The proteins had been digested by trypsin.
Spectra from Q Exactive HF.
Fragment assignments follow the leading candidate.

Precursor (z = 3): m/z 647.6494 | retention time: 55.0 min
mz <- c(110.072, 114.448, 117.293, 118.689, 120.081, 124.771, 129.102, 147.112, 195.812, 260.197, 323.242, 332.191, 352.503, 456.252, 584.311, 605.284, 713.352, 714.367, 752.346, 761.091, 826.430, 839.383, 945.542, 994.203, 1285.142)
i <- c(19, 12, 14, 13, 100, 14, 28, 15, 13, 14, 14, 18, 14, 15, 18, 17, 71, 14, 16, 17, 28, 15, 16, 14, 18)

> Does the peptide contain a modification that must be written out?
The answer is no.

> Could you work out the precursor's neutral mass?
Applying (m/z − 1.00728) × 3 yields 1939.926 Da.

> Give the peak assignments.
147.112 -> y1 | 332.191 -> y3 | 605.284 -> y6 | 752.346 -> y7 | 839.383 -> y8 | 456.252 -> b4 | 584.311 -> b5 | 713.352 -> b6 | 826.430 -> b7 | 129.102 -> y1-H2O | 120.081 -> imm F

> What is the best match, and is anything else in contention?
RAEVQELFESFSADGQK (confidence 0.99)

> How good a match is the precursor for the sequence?
The expected m/z is 647.6498, making the error -0.6 ppm.

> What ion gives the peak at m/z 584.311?
The identity of the m/z 584.311 peak is b5: the first 5 residues (RAEVQ), charge 1+.

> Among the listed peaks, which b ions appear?
b4, b5, b6 and b7.

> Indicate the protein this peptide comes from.
1-phosphatidylinositol 4,5-bisphosphate phosphodiesterase delta-4 (PLCD4, Q9BRC7), residues 205 to 221.